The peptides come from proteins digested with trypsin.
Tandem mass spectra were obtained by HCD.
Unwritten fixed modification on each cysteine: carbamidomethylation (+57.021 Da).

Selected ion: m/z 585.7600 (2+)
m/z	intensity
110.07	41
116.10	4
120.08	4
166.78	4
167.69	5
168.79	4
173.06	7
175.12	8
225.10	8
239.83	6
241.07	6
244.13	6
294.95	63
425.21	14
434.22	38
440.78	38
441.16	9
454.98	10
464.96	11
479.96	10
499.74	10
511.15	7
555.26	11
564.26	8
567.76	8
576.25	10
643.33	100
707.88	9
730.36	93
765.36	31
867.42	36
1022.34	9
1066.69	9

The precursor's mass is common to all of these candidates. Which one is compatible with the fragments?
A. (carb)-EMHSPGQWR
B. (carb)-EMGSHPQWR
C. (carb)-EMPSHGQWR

A
Looking at matched b and y ions, we get 8 for A, 5 for B and 5 for C.

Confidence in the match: 99%
Identified fragments:
  110.07 immonium H
  173.06 b1
  175.12 y1
  225.10 HS internal
  425.21 y7-H2O^2
  434.22 y7^2
  441.16 b3
  499.74 y8^2
  643.33 y5
  730.36 y6
  867.42 y7